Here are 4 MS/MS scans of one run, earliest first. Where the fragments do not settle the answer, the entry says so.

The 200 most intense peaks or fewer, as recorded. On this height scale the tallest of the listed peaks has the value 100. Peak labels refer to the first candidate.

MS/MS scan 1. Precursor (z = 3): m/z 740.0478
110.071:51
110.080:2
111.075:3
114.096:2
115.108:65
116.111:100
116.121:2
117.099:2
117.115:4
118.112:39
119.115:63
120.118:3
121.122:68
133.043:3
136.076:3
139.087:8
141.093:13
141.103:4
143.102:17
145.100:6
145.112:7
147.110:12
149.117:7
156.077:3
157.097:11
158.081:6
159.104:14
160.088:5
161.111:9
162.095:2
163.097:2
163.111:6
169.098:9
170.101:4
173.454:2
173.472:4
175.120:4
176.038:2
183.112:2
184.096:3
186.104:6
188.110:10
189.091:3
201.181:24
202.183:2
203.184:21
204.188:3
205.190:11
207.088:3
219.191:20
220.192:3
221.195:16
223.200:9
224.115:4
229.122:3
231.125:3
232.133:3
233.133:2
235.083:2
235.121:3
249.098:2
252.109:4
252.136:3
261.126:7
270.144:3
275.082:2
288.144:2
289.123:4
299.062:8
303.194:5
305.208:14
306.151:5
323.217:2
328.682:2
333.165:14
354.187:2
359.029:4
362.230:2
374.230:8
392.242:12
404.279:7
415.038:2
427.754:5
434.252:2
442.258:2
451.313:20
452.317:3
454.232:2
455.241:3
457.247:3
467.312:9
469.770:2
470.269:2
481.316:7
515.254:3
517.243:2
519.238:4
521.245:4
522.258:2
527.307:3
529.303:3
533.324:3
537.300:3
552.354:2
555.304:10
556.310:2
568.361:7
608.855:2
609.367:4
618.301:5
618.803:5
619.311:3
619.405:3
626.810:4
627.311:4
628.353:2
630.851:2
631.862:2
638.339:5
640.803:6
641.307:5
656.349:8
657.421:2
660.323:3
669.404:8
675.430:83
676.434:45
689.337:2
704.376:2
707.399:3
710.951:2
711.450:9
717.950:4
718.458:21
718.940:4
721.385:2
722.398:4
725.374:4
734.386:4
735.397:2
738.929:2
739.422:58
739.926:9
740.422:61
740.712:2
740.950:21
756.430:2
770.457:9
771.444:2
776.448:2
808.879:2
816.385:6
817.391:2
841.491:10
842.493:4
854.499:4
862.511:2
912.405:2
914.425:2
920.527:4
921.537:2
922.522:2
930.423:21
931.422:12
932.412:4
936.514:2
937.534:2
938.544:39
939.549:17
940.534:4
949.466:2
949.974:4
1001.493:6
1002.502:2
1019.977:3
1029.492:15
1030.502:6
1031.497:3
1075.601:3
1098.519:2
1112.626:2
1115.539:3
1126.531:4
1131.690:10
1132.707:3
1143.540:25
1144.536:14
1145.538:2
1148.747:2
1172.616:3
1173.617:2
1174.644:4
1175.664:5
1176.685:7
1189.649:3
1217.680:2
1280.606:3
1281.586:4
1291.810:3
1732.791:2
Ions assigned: no assignments
Peptide call: no reliable match

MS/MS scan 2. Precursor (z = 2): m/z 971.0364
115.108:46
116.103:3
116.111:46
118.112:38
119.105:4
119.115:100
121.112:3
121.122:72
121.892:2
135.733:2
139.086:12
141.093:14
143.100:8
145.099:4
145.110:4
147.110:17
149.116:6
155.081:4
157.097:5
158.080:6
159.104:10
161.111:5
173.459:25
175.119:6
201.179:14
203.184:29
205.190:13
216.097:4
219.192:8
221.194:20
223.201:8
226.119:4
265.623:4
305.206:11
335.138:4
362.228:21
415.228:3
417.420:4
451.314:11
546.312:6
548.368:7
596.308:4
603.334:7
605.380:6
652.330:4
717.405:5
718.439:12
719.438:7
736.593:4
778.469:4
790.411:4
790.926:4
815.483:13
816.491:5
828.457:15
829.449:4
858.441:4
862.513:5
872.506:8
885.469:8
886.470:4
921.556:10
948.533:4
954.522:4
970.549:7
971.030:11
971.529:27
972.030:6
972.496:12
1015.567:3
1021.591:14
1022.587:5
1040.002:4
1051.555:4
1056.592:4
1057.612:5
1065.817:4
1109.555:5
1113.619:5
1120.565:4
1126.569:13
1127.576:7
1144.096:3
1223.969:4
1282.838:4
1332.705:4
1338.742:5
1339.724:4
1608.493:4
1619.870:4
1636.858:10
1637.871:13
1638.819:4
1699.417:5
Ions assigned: y1 +K[iTRAQ8plex] at 451.31, y2 +P at 548.37, y3 +G at 605.38, y4 +P[Oxidation] at 718.44, y5 +P at 815.48, y6 +G at 872.51, y8 +PS at 1056.59, y9 +G at 1113.62, y11 +PQ at 1338.74, y14^2 +PSG at 790.41, b1 +[iTRAQ8plex]-G at 362.23, b3 +PS at 546.31, b4 +G at 603.33, b6 +PQ at 828.46, b7 +G at 885.47, b10 +PSG at 1126.57, b9-H2O at 1051.56, b10-NH3 at 1109.56, parent^2 at 971.03, reporter at 115.11, reporter at 116.10, reporter at 116.11, reporter at 118.11, reporter at 119.11, reporter at 119.12, reporter at 121.11, reporter at 121.12, y4 isotope at 719.44, y5 isotope at 816.49, b7 isotope at 886.47, b10 isotope at 1127.58
Peptide call: [iTRAQ8plex]-GPSGPQGPSGPP[Oxidation]GPK[iTRAQ8plex] 75%; alternatively other 25%

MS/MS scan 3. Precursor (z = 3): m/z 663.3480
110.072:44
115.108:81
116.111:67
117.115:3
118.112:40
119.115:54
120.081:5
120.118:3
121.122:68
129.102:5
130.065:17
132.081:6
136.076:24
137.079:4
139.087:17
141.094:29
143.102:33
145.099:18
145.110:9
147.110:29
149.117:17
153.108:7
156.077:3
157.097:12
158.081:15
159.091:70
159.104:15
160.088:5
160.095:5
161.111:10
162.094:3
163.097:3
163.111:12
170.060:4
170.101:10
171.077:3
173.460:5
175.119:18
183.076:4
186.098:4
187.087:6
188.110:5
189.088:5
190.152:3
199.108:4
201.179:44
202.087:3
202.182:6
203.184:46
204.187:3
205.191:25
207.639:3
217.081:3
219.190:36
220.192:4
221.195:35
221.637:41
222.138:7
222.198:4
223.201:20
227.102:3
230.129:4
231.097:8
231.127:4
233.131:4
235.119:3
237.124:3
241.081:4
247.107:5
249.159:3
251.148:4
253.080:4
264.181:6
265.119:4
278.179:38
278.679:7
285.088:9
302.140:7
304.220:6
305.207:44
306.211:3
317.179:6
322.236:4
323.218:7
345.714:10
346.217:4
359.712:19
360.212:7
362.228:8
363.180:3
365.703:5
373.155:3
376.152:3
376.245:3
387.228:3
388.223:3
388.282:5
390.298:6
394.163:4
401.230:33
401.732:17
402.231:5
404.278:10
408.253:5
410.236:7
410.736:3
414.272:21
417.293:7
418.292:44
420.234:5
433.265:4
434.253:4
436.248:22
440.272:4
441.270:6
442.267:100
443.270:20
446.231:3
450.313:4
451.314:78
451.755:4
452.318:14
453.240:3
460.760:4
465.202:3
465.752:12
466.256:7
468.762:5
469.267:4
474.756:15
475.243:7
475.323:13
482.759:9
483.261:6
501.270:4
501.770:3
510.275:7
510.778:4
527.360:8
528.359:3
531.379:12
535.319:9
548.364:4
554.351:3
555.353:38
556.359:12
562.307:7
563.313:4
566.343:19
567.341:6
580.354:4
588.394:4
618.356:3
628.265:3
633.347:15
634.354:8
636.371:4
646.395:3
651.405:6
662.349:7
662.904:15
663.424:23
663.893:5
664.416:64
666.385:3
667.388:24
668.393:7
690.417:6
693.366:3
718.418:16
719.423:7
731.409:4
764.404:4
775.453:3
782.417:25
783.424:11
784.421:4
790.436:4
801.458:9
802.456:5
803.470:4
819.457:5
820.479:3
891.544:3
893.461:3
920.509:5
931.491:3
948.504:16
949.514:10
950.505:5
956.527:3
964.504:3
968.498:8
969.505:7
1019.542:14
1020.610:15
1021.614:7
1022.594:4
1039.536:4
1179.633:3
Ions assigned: y1 +K[iTRAQ8plex] at 451.31, y2 +D at 566.34, y3 +T at 667.39, y4 +D at 782.42, y5 +W at 968.50, y6 +A at 1039.54, b1 +[iTRAQ8plex]-H at 442.27, b1^2 at 221.64, b2 +L at 555.35, b2^2 at 278.18, b3 +Y at 718.42, b3^2 at 359.71, b4 +T at 819.46, b4^2 at 410.24, b5 +E at 948.50, b5^2 at 474.76, b6 +A at 1019.54, b6^2 at 510.28, y4-H2O at 764.40, b4-H2O at 801.46, b4-H2O^2 at 401.23, b5-H2O^2 at 465.75, b6-H2O^2 at 501.27, a1 at 414.27, a2 at 527.36, a3 at 690.42, a5 at 920.51, int(DT-CO) at 189.09, int(DT) at 217.08, int(TE) at 231.10, int(YT-CO) at 237.12, int(YT-H2O) at 247.11, int(YT) at 265.12, imm H at 110.07, imm Y at 136.08, imm W at 159.09, reporter at 115.11, reporter at 116.11, reporter at 117.12, reporter at 118.11, reporter at 119.12, reporter at 120.12, reporter at 121.12, imm Y isotope at 137.08, imm W isotope at 160.10, b1^2 isotope at 222.14, b2^2 isotope at 278.68, b3^2 isotope at 360.21, b4-H2O^2 isotope at 401.73, b4-H2O^2 2nd isotope at 402.23, b4^2 isotope at 410.74, b1 isotope at 443.27, y1 isotope at 452.32, b5-H2O^2 isotope at 466.26, b6-H2O^2 isotope at 501.77, b6^2 isotope at 510.78, a2 isotope at 528.36, b2 isotope at 556.36, y2 isotope at 567.34, y3 isotope at 668.39, b3 isotope at 719.42, y4 isotope at 783.42, y4 2nd isotope at 784.42, b4-H2O isotope at 802.46, b5 isotope at 949.51, y5 isotope at 969.51
Peptide call: [iTRAQ8plex]-HLYTEAWDTDK[iTRAQ8plex] via the M+1 peak 99%
Modifications: an iTRAQ 8-plex tag on the N-terminus and an iTRAQ 8-plex tag on K11
Intensity explained: 51%
Order not fixed by the main ion series: none

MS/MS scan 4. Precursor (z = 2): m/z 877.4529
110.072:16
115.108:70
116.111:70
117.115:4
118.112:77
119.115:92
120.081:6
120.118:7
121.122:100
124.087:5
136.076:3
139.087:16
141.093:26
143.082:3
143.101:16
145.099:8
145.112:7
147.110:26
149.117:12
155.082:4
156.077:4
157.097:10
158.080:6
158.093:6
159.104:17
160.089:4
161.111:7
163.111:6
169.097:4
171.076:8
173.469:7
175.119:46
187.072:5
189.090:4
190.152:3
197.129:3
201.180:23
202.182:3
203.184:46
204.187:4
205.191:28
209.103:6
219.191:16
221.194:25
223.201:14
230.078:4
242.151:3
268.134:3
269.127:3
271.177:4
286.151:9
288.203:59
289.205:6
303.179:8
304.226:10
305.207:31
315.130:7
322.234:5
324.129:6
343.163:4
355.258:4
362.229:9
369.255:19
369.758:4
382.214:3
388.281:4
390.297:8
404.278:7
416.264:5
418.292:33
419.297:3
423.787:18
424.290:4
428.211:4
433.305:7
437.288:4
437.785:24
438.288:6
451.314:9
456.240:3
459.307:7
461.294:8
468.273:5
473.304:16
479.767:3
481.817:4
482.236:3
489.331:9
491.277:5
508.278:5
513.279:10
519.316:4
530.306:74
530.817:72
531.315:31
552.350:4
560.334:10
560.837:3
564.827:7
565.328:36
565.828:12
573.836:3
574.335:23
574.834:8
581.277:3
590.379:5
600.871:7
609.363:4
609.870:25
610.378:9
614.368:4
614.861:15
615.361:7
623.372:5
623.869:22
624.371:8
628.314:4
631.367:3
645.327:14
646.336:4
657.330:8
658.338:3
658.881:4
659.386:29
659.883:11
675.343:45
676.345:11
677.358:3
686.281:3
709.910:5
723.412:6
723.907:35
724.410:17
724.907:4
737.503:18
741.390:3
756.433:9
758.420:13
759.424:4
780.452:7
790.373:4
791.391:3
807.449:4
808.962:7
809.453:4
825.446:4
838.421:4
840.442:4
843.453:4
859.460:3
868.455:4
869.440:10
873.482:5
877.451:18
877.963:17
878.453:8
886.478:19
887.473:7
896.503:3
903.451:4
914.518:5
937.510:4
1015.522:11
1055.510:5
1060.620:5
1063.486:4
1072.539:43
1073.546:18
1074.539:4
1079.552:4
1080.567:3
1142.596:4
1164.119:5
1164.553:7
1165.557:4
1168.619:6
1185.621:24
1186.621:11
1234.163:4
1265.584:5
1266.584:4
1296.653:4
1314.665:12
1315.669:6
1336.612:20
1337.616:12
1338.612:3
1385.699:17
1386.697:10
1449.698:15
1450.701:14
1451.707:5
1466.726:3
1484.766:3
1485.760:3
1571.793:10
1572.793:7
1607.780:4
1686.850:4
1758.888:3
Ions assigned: y1 +R at 175.12, y2 +L at 288.20, y6 at 675.34, y7 +D at 790.37, y8 +L at 903.45, y9 +C[Carbamidomethyl] at 1063.49, y10 +T at 1164.55, y11 +T at 1265.58, y12 +A at 1336.61, b1 +[iTRAQ8plex]-I at 418.29, b2 +A at 489.33, b3 +T at 590.38, b7 at 1079.55, b11 at 1466.73, y1-NH3 at 158.09, y2-NH3 at 271.18, y4-H2O at 513.28, y6-H2O at 657.33, b11-NH3 at 1449.70, a1 at 390.30, parent-H2O^2 at 868.46, parent^2 at 877.45, reporter at 115.11, reporter at 116.11, reporter at 117.12, reporter at 118.11, reporter at 119.12, reporter at 120.12, reporter at 121.12, y2 isotope at 289.21, b1 isotope at 419.30, y6-H2O isotope at 658.34, y6 isotope at 676.35, y10 isotope at 1165.56, y11 isotope at 1266.58, y12 isotope at 1337.62, y12 2nd isotope at 1338.61, b11-NH3 isotope at 1450.70, b11-NH3 2nd isotope at 1451.71
Peptide call: [iTRAQ8plex]-IATTC[Carbamidomethyl]LDGSQDLR 99%
Modifications: an iTRAQ 8-plex tag on the N-terminus and carbamidomethylation on C5
Intensity explained: 33%
Specificity: one end was not made by the enzyme
Order not fixed by the main ion series: G8-D11

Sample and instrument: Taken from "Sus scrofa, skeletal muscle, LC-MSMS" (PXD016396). Organism(s): Sus scrofa domesticus. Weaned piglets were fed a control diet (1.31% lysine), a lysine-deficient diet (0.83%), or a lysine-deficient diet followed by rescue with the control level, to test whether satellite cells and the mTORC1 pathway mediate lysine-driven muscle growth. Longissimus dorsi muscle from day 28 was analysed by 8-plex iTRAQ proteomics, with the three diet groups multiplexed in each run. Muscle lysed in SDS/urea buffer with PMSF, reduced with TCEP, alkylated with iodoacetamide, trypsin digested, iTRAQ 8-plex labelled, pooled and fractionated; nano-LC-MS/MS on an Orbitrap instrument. Conditions of this sample: run type: fraction series; strain: Duroc x Landrace x Large White crossbred; material: longissimus dorsi skeletal muscle; multiplexed diets: control (1.31% lysine), lysine deficiency (0.83% lysine), lysine rescue, pooled reference; fraction: 12. Proteins were proteolysed with trypsin. The spectra come from Orbitrap Fusion, and fragmentation was by HCD.